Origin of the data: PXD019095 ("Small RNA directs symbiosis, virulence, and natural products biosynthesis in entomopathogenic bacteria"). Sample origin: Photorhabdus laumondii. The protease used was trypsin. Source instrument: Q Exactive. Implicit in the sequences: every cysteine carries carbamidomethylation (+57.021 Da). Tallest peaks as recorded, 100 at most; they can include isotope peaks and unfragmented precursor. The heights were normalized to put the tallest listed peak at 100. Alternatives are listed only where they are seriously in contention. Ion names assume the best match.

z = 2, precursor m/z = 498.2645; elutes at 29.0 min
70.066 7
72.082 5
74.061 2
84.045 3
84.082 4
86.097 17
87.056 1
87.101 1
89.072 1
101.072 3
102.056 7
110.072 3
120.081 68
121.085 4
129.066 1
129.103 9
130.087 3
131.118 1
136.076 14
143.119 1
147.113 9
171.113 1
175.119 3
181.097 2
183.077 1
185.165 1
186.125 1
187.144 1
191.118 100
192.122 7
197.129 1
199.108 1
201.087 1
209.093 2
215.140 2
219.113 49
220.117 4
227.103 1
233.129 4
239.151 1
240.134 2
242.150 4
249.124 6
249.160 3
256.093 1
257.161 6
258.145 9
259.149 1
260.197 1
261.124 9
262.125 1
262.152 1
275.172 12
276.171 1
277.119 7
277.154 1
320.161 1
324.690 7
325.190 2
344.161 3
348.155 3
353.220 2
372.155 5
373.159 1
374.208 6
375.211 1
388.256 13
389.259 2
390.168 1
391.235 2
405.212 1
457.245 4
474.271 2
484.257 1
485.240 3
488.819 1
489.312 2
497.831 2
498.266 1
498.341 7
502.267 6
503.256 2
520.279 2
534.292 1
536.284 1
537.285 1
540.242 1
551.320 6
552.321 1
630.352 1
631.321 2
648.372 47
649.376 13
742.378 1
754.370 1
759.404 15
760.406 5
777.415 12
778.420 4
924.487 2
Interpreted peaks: 191.12 (a2) | 120.08 (F immonium) | 219.11 (b2) | 648.37 (y5) | 86.10 (L/I immonium) | 759.40 (y6-H2O) | 136.08 (Y immonium) | 649.38 (y5 13C) | 388.26 (y3) | 777.42 (y6) | 275.17 (y2) | 258.15 (y2-NH3) | 147.11 (y1) | 129.10 (y1-H2O) | 261.12 (internal PY) | 192.12 (a2 13C) | 324.69 (y5++) | 102.06 (E immonium) | 277.12 (internal FE) | 70.07 (P immonium) | 249.12 (internal FE-CO) | 502.27 (internal PYLQ) | 551.32 (y4) | 257.16 (y2-H2O) | 374.21 (internal PYL) | 760.41 (y6-H2O 13C) | 372.16 (internal EPY-H2O) | 121.09 (F immonium 13C) | 233.13 (internal PY-CO) | 84.08 (K-NH3 immonium) | 242.15 (internal LQ) | 220.12 (b2 13C) | 778.42 (y6 13C) | 84.05 (E-H2O immonium) | 130.09 (y1-NH3) | 101.07 (Q immonium) | 249.16 (internal YL-CO) | 348.16 (b3) | 209.09 (internal EP-H2O) | 503.26 (internal EPYL) | 325.19 (y5++ 13C) | 389.26 (y3 13C) | 924.49 (y7) | 405.21 (internal YLQ) | 552.32 (y4 13C) | 320.16 (a3) | 277.15 (internal YL) | 87.10 (L/I immonium 13C) | 276.17 (y2 13C) | 534.29 (y4-NH3) | 498.27 (precursor++) | 375.21 (internal PYL 13C) | 227.10 (internal EP) | 262.13 (internal PY 13C) | 373.16 (internal EPY-H2O 13C) | 390.17 (internal EPY) | 259.15 (y2-NH3 13C) | 199.11 (internal EP-CO)
Peptide call: AFEPYLQK
Probability: 99%
PTMs: none
Molecular formula: C48H70N10O13
Monoisotopic mass: 994.5124 Da
Intensity explained: 89%
Protein: FAD:protein FMN transferase (GPY51_14075, A0A6L9JMA2)